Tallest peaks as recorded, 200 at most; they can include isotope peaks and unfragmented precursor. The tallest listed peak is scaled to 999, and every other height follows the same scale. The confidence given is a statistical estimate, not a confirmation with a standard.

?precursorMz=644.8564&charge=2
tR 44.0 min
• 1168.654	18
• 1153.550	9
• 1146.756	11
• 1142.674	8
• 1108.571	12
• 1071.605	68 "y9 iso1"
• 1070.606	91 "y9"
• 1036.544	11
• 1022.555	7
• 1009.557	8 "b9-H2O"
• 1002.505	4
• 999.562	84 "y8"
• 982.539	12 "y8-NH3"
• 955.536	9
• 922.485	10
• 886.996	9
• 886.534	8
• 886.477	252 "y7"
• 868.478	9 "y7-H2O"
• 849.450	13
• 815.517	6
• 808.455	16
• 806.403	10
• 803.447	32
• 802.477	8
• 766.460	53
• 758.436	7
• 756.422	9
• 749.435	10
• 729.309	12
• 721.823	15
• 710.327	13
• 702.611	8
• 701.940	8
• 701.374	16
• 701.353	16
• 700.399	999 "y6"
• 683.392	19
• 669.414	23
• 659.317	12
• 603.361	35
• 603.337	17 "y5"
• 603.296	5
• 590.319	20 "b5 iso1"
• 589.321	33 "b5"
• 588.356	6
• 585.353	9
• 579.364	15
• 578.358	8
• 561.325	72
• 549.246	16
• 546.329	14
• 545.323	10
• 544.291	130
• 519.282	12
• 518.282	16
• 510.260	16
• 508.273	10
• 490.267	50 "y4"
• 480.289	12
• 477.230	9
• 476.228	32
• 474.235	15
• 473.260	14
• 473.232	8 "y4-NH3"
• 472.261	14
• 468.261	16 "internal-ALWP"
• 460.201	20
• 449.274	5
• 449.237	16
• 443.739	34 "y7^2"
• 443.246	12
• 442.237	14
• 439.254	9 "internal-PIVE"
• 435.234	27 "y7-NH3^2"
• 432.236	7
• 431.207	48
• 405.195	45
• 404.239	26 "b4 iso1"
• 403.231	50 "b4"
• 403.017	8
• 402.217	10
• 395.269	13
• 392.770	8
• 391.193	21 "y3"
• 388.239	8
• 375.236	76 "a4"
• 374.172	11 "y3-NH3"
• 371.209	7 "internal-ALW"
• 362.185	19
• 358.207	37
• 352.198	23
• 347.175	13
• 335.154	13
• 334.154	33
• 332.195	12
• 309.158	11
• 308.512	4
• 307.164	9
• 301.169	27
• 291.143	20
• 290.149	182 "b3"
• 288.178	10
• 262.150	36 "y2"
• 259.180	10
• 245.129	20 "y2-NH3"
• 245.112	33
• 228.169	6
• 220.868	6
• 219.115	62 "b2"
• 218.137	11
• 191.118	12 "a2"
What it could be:
- FAALWPIVESR: very strong
Mods: none
Molecular formula: C62H93N15O15
Theoretical neutral mass: 1287.6976 Da
Error: +0.5 ppm
Bond coverage: 8 of 10
From protein: Amylosucrase SucB (CCNA_01193, A0A0H3C6Q6)
Position in protein: 19-29
Protein's organism: Caulobacter vibrioides
Order not fixed by the main ion series: F1-A2, S10-R11

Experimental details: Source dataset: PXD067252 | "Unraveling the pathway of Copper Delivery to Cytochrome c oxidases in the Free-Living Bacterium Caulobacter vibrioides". Species of origin: Caulobacter vibrioides NA1000. The sample: strain: NA1000; material: whole cells. Cleaved with trypsin. Instrument | timsTOF Pro.